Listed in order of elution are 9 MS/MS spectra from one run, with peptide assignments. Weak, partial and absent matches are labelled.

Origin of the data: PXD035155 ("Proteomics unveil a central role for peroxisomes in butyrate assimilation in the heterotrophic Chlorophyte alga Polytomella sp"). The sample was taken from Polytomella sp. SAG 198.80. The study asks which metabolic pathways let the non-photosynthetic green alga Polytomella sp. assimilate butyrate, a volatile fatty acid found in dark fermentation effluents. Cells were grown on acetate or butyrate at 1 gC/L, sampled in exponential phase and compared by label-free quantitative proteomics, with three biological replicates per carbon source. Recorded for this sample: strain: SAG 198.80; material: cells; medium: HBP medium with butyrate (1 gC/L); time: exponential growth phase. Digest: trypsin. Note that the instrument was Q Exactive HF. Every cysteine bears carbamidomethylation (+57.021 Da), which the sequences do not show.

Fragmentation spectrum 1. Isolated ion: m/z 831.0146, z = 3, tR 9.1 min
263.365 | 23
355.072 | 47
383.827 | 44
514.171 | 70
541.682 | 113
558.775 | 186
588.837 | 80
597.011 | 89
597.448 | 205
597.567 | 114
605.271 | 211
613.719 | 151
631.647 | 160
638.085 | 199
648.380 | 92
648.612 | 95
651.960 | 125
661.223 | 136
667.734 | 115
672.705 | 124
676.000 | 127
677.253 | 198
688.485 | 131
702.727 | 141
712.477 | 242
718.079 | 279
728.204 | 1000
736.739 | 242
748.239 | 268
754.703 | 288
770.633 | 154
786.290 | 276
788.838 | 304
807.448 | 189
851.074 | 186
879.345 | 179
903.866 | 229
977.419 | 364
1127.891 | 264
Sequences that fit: not identified

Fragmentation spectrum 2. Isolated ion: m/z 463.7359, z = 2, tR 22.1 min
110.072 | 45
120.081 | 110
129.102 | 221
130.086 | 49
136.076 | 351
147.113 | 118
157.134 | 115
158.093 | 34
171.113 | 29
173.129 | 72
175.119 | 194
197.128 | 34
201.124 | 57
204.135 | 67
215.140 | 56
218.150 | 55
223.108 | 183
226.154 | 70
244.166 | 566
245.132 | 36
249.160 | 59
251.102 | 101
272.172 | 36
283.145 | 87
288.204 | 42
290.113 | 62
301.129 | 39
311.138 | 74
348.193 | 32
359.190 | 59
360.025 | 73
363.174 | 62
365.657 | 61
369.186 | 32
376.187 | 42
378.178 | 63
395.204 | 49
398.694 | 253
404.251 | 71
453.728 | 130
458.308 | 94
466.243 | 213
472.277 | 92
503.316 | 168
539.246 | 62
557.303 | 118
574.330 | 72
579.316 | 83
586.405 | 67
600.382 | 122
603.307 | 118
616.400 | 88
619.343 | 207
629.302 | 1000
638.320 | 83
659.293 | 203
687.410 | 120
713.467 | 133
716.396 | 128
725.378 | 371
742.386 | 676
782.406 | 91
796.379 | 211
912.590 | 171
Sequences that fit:
1) GSYFLDPK: confident, 98%
Residues whose order the peaks leave open: G1-S2
Ion assignments: 120.081 immonium F, 129.102 y1-H2O, 130.086 y1-NH3, 136.076 immonium Y, 147.113 y1, 226.154 y2-H2O, 244.166 y2, 290.113 b3-H2O, 359.190 y3, 472.277 y4, 619.343 y5, 782.406 y6

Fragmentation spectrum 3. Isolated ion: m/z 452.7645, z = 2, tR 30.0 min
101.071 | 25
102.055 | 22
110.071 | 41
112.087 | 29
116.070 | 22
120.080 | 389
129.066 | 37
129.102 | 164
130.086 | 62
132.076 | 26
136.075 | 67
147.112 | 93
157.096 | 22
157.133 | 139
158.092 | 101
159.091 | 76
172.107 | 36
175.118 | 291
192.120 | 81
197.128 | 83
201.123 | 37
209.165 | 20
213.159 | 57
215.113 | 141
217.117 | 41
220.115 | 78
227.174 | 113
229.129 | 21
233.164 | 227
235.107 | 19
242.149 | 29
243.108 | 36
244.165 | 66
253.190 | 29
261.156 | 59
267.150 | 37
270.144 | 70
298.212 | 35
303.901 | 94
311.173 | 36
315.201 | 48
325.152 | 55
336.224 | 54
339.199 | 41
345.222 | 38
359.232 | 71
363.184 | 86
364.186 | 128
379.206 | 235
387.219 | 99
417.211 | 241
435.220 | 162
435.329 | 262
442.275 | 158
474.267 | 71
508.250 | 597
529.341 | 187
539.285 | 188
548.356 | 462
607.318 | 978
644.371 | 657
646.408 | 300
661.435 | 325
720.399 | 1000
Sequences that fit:
1) ALLVEGFR: fairly confident, 85%
Residues whose order the peaks leave open: A1-L2, G6-F7
Ion assignments: 102.055 immonium E, 112.087 immonium R-NH3, 120.080 immonium F, 157.133 a2, 158.092 y1-NH3, 175.118 y1, 298.212 b3, 379.206 y3, 508.250 y4, 607.318 y5, 720.399 y6

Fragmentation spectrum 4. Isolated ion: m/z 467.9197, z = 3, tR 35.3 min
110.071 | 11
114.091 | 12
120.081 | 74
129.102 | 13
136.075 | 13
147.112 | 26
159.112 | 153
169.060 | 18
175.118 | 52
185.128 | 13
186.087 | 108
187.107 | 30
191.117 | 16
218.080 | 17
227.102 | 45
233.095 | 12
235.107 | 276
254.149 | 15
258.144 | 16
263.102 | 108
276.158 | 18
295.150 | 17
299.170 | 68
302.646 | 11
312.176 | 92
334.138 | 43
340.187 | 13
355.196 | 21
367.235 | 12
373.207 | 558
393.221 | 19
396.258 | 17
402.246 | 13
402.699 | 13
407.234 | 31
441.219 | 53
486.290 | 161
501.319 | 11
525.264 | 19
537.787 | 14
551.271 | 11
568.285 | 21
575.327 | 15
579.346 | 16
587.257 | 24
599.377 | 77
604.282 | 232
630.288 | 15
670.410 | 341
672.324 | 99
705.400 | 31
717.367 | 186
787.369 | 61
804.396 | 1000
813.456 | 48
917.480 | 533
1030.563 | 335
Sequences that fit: not identified

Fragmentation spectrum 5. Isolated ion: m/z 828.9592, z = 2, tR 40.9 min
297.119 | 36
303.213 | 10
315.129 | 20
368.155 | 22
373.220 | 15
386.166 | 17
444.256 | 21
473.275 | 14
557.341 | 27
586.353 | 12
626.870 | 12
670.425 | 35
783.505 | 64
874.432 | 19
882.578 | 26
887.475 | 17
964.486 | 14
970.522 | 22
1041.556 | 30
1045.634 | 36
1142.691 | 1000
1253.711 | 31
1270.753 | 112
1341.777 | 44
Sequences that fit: no peptide assigned

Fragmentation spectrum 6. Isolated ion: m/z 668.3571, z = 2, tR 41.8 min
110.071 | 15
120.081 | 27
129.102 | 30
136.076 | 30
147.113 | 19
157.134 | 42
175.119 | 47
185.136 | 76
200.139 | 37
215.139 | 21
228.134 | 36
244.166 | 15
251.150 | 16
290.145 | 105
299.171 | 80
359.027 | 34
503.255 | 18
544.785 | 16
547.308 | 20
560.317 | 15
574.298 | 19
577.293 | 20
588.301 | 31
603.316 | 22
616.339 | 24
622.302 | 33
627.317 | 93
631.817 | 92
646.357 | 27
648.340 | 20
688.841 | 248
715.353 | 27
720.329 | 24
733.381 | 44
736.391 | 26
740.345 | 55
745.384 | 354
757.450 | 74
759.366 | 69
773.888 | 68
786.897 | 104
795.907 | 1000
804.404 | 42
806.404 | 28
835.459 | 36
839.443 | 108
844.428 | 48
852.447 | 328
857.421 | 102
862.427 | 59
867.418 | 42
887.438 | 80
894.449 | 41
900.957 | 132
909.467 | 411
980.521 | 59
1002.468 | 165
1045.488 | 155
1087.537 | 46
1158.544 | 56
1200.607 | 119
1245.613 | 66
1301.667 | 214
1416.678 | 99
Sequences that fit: unassigned

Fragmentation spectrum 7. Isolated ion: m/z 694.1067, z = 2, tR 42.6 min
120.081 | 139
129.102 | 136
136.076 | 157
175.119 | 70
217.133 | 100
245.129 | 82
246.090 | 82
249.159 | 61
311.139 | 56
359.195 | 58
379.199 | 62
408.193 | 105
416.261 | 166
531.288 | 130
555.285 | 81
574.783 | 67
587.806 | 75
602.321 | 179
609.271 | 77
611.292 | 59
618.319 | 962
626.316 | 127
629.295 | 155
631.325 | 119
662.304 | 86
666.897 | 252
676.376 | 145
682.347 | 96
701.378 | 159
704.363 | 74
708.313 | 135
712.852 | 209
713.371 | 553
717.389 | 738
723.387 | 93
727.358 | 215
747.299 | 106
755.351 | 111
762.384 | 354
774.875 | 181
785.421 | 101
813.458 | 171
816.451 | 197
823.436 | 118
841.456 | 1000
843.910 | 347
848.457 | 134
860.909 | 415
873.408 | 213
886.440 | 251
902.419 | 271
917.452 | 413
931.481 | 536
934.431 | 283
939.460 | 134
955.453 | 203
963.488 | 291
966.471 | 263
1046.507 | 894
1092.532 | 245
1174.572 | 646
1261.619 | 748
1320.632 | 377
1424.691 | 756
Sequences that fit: no peptide assigned

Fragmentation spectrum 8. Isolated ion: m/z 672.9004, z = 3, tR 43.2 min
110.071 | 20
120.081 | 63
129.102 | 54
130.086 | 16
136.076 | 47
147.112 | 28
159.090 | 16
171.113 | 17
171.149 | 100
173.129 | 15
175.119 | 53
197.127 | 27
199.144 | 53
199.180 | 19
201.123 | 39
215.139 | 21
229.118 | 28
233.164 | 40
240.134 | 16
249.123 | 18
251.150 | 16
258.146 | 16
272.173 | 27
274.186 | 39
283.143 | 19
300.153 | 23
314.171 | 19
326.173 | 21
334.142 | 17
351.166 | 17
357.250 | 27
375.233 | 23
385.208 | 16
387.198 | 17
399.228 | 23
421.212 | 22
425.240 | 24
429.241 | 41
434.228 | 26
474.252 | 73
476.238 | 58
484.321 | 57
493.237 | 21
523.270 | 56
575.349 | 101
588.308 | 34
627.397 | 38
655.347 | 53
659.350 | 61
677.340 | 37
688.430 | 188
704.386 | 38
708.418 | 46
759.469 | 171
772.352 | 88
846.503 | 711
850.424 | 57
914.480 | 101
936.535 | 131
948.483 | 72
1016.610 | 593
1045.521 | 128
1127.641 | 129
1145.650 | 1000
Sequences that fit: no reliable match

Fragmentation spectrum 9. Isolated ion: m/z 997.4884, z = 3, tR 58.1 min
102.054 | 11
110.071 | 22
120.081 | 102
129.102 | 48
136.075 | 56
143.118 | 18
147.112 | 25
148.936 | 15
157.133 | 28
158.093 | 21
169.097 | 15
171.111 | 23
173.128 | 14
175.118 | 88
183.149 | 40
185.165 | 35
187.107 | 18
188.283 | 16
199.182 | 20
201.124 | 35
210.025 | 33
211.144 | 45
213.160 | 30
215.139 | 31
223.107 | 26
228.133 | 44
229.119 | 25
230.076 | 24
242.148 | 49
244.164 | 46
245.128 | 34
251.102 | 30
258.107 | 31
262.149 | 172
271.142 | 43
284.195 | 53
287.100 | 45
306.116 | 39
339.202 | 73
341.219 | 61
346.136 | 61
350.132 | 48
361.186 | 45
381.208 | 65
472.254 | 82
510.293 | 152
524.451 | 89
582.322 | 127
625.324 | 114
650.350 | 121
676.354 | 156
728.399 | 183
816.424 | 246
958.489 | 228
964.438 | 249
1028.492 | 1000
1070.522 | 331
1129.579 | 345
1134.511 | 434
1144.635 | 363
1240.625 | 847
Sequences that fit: no peptide assigned